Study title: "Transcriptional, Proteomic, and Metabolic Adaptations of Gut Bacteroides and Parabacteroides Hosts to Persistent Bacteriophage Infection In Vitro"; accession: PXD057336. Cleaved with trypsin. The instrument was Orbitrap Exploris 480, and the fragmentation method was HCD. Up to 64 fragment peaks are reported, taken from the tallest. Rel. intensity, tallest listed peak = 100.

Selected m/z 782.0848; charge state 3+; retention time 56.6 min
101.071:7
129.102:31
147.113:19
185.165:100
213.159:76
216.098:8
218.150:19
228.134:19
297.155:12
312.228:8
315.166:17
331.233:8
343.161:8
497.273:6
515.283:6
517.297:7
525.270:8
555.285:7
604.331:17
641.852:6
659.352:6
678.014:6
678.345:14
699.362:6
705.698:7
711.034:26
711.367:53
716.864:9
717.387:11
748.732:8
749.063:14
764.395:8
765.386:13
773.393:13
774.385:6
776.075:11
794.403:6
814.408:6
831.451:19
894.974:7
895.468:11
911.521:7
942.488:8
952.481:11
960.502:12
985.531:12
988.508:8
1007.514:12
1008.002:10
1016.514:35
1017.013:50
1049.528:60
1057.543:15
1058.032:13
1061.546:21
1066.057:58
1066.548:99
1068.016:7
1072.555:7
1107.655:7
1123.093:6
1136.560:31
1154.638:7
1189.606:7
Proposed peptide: VIVGADKIDDKQTENLSGEIAK picked at isotope +1 0.90
Mods: none
Chemical formula: C100H171N27O37
Monoisotopic mass: 2342.2329 Da
Bond coverage: 18 of 21
Observed mass: 2343.233 Da (M+1 peak)
Residues whose order the peaks leave open: G4-A5, K7-I8, N15-L16
Fragment ions:
101.071	immonium Q
129.102	y1-H2O
147.113	y1
185.165	a2
213.159	b2
218.150	y2
312.228	b3
331.233	y3
343.161	int. VGAD
517.297	y5
604.331	y6
641.852	b12++
659.352	y12++
678.014	y19+++
678.345	y19+++ 13C
711.034	y20+++
711.367	y20+++ 13C
716.864	y13++
748.732	y21+++
749.063	y21+++ 13C
774.385	y14++
776.075	prec-NH3+++
831.451	y8
894.974	y16++
895.468	y16++ 13C
911.521	b9
942.488	b18++
952.481	y17++
960.502	y9
1007.514	y19-H2O++
1008.002	y19-NH3++
1016.514	y19++
1017.013	y19++ 13C
1057.543	y20-NH3++
1061.546	y10
1066.057	y20++
1154.638	b11
1189.606	y11
Probable second peptide in the scan: LNSLSPSATLAM(+15.99)SQK [z=2] - b2 228.134, b3 315.166, b5 515.283, b7 699.362, y7 794.403, y10 1049.528, y11 1136.560